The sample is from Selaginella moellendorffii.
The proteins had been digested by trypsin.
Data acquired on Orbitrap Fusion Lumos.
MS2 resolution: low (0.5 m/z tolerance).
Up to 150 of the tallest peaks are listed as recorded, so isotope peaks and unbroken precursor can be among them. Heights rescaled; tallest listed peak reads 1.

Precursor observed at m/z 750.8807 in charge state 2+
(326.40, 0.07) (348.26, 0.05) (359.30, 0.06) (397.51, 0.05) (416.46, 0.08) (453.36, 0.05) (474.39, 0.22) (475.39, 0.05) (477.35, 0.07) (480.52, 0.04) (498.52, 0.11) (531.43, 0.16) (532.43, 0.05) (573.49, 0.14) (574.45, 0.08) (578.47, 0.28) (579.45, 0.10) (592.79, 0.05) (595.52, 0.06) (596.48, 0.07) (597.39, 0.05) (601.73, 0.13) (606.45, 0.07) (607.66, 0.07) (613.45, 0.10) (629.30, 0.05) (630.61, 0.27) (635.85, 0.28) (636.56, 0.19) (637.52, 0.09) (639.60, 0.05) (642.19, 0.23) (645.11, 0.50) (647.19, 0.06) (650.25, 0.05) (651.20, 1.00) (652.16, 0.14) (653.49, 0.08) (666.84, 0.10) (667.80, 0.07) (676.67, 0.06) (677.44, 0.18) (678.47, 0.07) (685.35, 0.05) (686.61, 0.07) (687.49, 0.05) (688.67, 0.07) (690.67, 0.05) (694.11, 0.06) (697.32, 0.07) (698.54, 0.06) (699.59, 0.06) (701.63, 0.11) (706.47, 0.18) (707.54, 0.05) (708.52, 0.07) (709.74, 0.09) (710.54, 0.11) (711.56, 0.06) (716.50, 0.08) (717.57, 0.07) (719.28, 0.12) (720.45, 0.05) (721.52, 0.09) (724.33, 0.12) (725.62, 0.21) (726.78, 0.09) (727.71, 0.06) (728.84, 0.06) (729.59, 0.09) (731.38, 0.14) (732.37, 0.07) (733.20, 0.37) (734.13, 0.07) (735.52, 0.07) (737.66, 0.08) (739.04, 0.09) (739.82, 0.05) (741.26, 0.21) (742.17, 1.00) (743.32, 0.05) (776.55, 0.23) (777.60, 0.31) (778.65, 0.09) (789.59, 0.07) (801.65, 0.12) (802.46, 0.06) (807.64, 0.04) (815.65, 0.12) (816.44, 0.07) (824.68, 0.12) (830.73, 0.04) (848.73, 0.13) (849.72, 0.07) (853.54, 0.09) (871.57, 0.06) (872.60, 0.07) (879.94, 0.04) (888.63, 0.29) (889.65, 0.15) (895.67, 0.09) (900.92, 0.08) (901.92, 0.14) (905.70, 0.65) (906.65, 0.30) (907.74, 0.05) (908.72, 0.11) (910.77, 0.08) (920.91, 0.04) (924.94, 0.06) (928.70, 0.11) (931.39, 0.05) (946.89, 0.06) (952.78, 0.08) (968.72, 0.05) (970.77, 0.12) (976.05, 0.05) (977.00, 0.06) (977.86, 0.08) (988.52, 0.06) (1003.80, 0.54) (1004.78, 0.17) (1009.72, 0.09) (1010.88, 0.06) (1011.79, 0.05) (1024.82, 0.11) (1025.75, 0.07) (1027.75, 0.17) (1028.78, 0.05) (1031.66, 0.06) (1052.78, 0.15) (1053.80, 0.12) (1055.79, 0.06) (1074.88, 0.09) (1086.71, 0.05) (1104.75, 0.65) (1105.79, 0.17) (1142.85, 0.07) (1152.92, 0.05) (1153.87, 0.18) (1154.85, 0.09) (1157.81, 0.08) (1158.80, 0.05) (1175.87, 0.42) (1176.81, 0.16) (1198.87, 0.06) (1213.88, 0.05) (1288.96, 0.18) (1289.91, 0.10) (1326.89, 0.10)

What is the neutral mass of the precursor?
The m/z less the proton mass (1.00728), all multiplied by 2, is 1499.747 Da.

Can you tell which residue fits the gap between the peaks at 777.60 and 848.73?
Observed 71.13, residue mass 71.04, matched to alanine (A).

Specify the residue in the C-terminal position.
Arginine, R.

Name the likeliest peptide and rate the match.
SIM[Oxidation]TFGAFVDLGAR (confident)

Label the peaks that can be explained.
- 416.46: y4
- 531.43: y5
- 630.61: y6
- 777.60: y7
- 848.73: y8
- 905.70: y9
- 1052.78: y10
- 1153.87: y11
- 651.20: y12++
- 348.26: b3
- 596.48: b5
- 653.49: b6
- 724.33: b7
- 871.57: b8
- 970.77: b9
- 1198.87: b11
- 1326.89: b13
- 830.73: y8-H2O
- 888.63: y9-NH3
- 578.47: b5-H2O
- 706.47: b7-H2O
- 853.54: b8-H2O
- 742.17: precursor-H2O++
- 532.43: y5 iso1
- 579.45: b5-H2O iso1
- 707.54: b7-H2O iso1
- 778.65: y7 iso1
- 849.72: y8 iso1
- 889.65: y9-NH3 iso1
- 906.65: y9 iso1
- 1053.80: y10 iso1
- 1154.85: y11 iso1

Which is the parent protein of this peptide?
Elongation factor Ts (SELMODRAFT_60716, D8QTN3), residues 43 to 56; the same sequence is also encoded elsewhere (other genes: 1).

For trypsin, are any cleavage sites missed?
Count: 0.

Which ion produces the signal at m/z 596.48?
The annotation at m/z 596.48 is b5, which stands for the first 5 residues (SIMTF), charge 1+.

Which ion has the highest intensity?
That's y12++ at m/z 651.20, in other words the last 12 residues (MTFGAFVDLGAR), charge 2+.